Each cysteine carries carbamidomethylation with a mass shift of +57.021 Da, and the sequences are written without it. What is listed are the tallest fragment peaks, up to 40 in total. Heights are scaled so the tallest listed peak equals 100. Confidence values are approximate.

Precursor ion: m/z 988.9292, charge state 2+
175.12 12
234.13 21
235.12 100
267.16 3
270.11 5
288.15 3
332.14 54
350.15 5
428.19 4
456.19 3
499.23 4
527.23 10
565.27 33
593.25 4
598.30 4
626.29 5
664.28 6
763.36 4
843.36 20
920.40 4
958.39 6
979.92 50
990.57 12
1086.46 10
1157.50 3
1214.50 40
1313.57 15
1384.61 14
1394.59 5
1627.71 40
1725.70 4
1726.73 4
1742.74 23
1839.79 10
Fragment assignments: y1 +R = 175.12, y5 = 565.27, y7 +YD = 843.36, y8 +D = 958.39, y9 +Q = 1086.46, y10 +A = 1157.50, y11 +G = 1214.50, y12 +V = 1313.57, y13 +A = 1384.61, y15 +GW = 1627.71, y16 +D = 1742.74, y17 +P = 1839.79, y17 2+ = 920.40, b2 +HP = 235.12, b3 +D = 350.15, b5 +GW = 593.25, b6 +A = 664.28, b7 +V = 763.36, y16-NH3 = 1725.70, b3-H2O = 332.14, parent-H2O 2+ = 979.92, int PDG = 270.11, int PDGW = 456.19, int PDGWA = 527.23, int PDGWAV = 626.29
Candidate peptides:
#1 HPDGWAVGAQDYDFGGER (99%)
Modified residues: none; Calculated mass: 1975.8449 Da; Error: -0.5 ppm; Bonds covered: 12 of 17; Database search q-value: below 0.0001; Protein match: Glutamine amidotransferase class-I (Pden_1396, A1B1V3); Organism: Paracoccus denitrificans; Observed mass: 1975.844 Da; Stretches of unproven order: G4-W5, Y12-D13, F14-E17

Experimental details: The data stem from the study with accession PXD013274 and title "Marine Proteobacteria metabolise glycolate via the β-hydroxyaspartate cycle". Material from Paracoccus denitrificans PD1222 was analysed. Conditions of this sample: strain: PD1222; material: cells; time: mid-exponential phase; extract: SDS lysate, tryptic peptides (SP3). The digestion used trypsin. Note that the instrument was Q Exactive.